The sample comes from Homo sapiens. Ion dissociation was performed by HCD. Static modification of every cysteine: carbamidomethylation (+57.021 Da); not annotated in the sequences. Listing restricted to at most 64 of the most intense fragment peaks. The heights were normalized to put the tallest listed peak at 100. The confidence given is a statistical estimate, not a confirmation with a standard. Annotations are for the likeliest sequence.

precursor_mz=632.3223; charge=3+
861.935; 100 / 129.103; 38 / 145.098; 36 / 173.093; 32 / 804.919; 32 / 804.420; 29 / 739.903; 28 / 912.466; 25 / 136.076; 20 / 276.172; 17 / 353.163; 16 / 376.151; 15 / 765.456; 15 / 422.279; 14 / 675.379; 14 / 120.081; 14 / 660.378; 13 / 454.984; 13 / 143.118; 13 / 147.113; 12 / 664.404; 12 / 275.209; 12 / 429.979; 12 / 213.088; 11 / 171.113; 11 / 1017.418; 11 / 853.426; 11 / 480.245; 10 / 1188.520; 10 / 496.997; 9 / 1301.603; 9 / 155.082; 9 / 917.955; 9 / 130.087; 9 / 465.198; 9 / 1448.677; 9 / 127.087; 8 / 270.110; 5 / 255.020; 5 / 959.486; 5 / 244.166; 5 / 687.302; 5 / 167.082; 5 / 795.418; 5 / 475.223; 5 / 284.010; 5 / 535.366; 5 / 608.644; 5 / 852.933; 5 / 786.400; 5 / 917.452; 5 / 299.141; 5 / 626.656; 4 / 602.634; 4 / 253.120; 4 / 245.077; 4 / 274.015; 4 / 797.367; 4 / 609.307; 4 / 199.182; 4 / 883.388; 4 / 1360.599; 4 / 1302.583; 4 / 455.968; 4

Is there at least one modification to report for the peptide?
No reportable modification.

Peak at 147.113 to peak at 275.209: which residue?
The interval measures 128.096 and matches lysine (K), residue mass 128.095.

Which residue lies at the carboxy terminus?
Lysine, i.e. K.

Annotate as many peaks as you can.
ion	m/z
y1 +K	147.11
y2 +K	275.21
y3 +F	422.28
y4 +I	535.37
y5 +E	664.40
y6 +T	765.46
y11++	675.38
y12++ +E	739.90
y13++ +E	804.42
y14++ +D	861.94
y15++ +T	912.47
y15+++	608.64
b2 +AT	173.09
b9	1017.42
b12 +LTE	1360.60
y1-H2O	129.10
y1-NH3	130.09
y13-H2O++	795.42
y14-H2O++	852.93
y14-NH3++	853.43
b2-H2O	155.08
b3-H2O	270.11
a2	145.10
DE internal	245.08
FK internal	276.17
imm. F	120.08
y13++ M+1	804.92

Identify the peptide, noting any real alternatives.
ATDEEARDELTEIFKK, probability 99%